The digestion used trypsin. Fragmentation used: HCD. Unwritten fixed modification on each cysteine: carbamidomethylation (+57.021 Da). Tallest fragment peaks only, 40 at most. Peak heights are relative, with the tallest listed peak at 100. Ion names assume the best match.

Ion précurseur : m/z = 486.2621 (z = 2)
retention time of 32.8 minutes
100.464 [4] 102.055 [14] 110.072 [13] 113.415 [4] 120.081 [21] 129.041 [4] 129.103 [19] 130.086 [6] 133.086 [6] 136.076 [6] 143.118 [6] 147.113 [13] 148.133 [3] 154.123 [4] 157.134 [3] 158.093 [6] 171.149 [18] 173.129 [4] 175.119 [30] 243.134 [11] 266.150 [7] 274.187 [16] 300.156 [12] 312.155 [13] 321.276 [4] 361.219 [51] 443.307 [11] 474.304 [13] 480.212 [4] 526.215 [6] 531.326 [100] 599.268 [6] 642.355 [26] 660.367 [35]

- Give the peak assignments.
  175.119 [y(1) +R], 274.187 [y(2) +V], 361.219 [y(3) +S], 474.304 [y(4) +L], 531.326 [y(5) +G], 660.367 [y(6) +E], 312.155 [b(3) +(-17.03)-QSL], 158.093 [y(1)-17], 642.355 [y(6)-18], 480.212 [b(5)-18], 243.134 [internal LE], 300.156 [internal LEG], 102.055 [immonium E]

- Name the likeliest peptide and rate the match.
  (-17.03)-QSLEGLSVR [99%]

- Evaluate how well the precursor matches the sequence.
  The calculated m/z is 486.2615, so the error is +1.3 ppm.

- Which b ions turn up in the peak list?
  b3.